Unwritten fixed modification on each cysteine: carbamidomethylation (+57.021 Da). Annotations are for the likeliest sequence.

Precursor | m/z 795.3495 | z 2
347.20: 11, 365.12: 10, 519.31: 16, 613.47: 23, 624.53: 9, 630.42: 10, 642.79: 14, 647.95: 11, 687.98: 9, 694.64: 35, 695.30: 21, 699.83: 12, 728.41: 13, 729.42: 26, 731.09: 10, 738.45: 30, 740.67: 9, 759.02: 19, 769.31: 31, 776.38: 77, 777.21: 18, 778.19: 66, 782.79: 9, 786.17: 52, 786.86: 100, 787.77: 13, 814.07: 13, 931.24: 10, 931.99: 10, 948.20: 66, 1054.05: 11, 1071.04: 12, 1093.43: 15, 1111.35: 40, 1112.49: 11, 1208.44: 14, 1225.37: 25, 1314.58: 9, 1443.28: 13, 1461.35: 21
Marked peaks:
519.31  y(4)
647.95  y(5)
776.38  y(6)
948.20  y(8)
1111.35  y(9)
1225.37  y(10)
613.47  y(10)++
694.64  y(11)++
738.45  y(12)++
365.12  b(3)
814.07  b(7)
1071.04  b(9)
1314.58  b(11)
1443.28  b(12)
931.24  y(8)-NH3
1093.43  y(9)-H2O
1208.44  y(10)-NH3
786.17  prec-H2O++
777.21  y(6) iso1
1112.49  y(9) iso1
Peptide matches: {"NSYNYGDQESREK": "99%"}
Formula: C65H96N20O27 | Monoisotopic mass: 1588.6754 Da | Mass error: +5.7 ppm | Precursor neutral mass: 1588.684 Da | Residues the ladder does not order: G6-D7, S10-R11

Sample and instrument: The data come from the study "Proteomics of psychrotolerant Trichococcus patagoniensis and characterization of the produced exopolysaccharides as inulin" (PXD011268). The sample analysed here came from Trichococcus patagoniensis. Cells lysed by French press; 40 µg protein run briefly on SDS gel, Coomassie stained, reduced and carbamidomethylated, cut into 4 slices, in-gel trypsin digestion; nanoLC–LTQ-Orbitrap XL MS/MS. Sample details: strain: DSM 18806T; material: cells; treatment: growth at 0 °C; extract: French press lysate, in-gel tryptic digest; fraction: gel slice b. The peptides result from digestion with trypsin. How were the ions fragmented? By CID. Fragments were measured at unit resolution, so match them within 0.5 m/z.